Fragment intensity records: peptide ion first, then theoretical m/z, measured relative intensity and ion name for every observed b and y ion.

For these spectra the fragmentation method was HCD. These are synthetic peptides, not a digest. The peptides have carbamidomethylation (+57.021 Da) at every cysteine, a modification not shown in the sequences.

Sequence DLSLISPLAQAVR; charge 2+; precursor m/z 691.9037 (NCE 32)
175.119,5 [y1]
229.118,21 [b2]
274.187,1 [y2]
316.150,32 [b3]
345.224,3 [y3]
377.732,7 [y7^2+]
421.248,4 [y8^2+]
429.234,16 [b4]
473.283,3 [y4]
542.318,4 [b5]
544.320,5 [y5]
629.350,1 [b6]
657.404,3 [y6]
754.457,53 [y7]
841.489,100 [y8]
954.573,44 [y9]
1067.657,7 [y10]
1154.689,7 [y11]

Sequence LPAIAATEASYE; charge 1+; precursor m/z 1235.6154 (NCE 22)
211.144,1 [b2]
282.181,12 [b3]
311.124,1 [y2]
395.265,10 [b4]
398.156,1 [y3]
466.302,28 [b5]
469.193,2 [y4]
537.340,45 [b6]
598.235,2 [y5]
638.387,29 [b7]
699.283,8 [y6]
767.430,73 [b8]
770.320,14 [y7]
838.467,100 [b9]
841.357,15 [y8]
925.499,51 [b10]
954.441,8 [y9]
1025.479,3 [y10]
1088.562,41 [b11]
1122.531,4 [y11]

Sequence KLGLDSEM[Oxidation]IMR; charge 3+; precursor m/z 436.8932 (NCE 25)
175.119,21 [y1]
242.186,7 [b2]
264.163,1 [b5^2+]
283.643,27 [y4^2+]
299.208,2 [b3]
306.159,33 [y2]
391.680,3 [y6^2+]
412.292,13 [b4]
419.243,79 [y3]
445.718,6 [b8^2+]
527.319,45 [b5]
566.279,100 [y4]
614.351,42 [b6]
695.321,11 [y5]
743.393,63 [b7]
782.354,5 [y6]
890.429,8 [b8]
897.380,3 [y7]

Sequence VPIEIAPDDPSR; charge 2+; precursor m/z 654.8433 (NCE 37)
175.119,8 [y1]
197.128,17 [b2]
310.213,3 [b3]
343.659,3 [y6^2+]
359.204,100 [y3]
439.255,15 [b4]
474.231,15 [y4]
552.339,2 [b5]
589.258,2 [y5]
686.310,25 [y6]
757.348,23 [y7]
870.432,17 [y8]
999.474,20 [y9]
1112.558,10 [y10]
1209.611,2 [y11]

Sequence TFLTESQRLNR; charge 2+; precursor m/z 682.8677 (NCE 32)
175.119,53 [y1]
249.123,100 [b2]
289.162,10 [y2]
343.706,3 [y5^2+]
362.207,17 [b3]
387.222,38 [y6^2+]
402.246,12 [y3]
451.744,6 [y7^2+]
463.255,8 [b4]
502.268,12 [y8^2+]
558.347,2 [y4]
558.810,23 [y9^2+]
592.298,4 [b5]
632.344,18 [y10^2+]
686.406,1 [y5]
773.438,7 [y6]
902.480,5 [y7]
963.489,9 [b8]
1003.528,8 [y8]
1076.573,4 [b9]
1116.612,6 [y9]
1190.616,25 [b10]

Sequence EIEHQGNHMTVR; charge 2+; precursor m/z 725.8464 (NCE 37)
175.119,46 [y1]
375.235,20 [y3]
473.212,11 [b8^2+]
506.276,21 [y4]
540.262,28 [y9^2+]
643.334,20 [y5]
757.377,13 [y6]
814.399,100 [y7]
942.457,70 [y8]
1079.516,33 [y9]
1208.559,15 [y10]

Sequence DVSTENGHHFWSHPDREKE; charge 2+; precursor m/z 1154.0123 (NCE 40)
215.103,44 [b2]
276.155,8 [y2]
302.135,9 [b3]
403.182,5 [b4]
405.198,7 [y3]
561.299,91 [y4]
676.326,11 [y5]
703.289,16 [b7]
734.342,7 [y11^2+]
773.379,100 [y6]
840.348,26 [b8]
910.438,27 [y7]
977.407,27 [b9]
997.470,36 [y8]
1124.476,10 [b10]
1183.549,42 [y9]
1330.617,28 [y10]
1467.676,10 [y11]